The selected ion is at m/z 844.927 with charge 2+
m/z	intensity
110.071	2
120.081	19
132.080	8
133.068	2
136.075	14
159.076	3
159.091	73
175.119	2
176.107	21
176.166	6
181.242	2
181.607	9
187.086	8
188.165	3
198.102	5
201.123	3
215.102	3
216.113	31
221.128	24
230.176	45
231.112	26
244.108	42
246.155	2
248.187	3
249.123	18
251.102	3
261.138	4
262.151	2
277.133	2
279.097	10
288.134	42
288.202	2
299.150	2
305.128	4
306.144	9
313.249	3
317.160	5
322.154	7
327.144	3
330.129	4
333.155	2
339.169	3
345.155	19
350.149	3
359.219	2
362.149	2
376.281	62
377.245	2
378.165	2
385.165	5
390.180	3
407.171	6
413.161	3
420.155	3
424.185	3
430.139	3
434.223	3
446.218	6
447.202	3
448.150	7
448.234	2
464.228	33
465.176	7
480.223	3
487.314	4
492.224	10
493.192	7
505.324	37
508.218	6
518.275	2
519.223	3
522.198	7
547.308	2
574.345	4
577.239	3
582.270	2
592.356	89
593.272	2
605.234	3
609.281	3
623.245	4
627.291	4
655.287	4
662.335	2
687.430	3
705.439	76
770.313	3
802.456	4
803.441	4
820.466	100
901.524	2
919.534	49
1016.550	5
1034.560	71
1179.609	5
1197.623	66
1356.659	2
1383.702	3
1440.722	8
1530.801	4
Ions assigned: 376.28 -> y1 +K(+229.16) | 505.32 -> y2 +E | 592.36 -> y3 +S | 705.44 -> y4 +L | 820.47 -> y5 +D | 919.53 -> y6 +V | 1034.56 -> y7 +D | 1197.62 -> y8 +Y | 1383.70 -> y9 +W | 1440.72 -> y10 +G | 249.12 -> b2 +FT | 306.14 -> b3 +G | 492.22 -> b4 +W | 655.29 -> b5 +Y | 770.31 -> b6 +D | 487.31 -> y2-18 | 574.35 -> y3-18 | 687.43 -> y4-18 | 802.46 -> y5-18 | 803.44 -> y5-17 | 901.52 -> y6-18 | 1016.55 -> y7-18 | 1179.61 -> y8-18 | 231.11 -> b2-18 | 288.13 -> b3-18 | 221.13 -> a2 | 464.23 -> a4 | 627.29 -> a5 | 159.08 -> internal-TG | 201.12 -> internal-LS | 215.10 -> internal-DV | 216.11 -> internal-GW-28 | 244.11 -> internal-GW | 251.10 -> internal-YD-28 | 279.10 -> internal-YD | 322.15 -> internal-WY-28 | 327.14 -> internal-TGW-18 | 330.13 -> internal-DVD | 345.16 -> internal-TGW | 350.15 -> internal-WY | 378.17 -> internal-YDV | 407.17 -> internal-GWY | 465.18 -> internal-WYD | 493.19 -> internal-YDVD | 508.22 -> internal-TGWY | 522.20 -> internal-GWYD | 120.08 -> imm. F | 136.08 -> imm. Y | 159.09 -> imm. W
Sequence: FTGWYDVDLSEK(+229.16)
Estimated confidence: confident
Modifications: a TMT 6/10/11-plex tag on K12 | Calculated monoisotopic mass: 1687.8296 Da | Matched intensity: 82% | Species: Escherichia coli | Precursor neutral mass: 1687.839 Da

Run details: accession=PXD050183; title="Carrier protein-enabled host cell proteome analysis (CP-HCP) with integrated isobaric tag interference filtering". The origin of the sample is Escherichia coli. Experimental condition: strain: DH5-alpha; material: cell lysate digest; medium: LB broth. Proteins were digested with trypsin. Fragmentation was carried out by HCD, with Orbitrap Fusion as the instrument.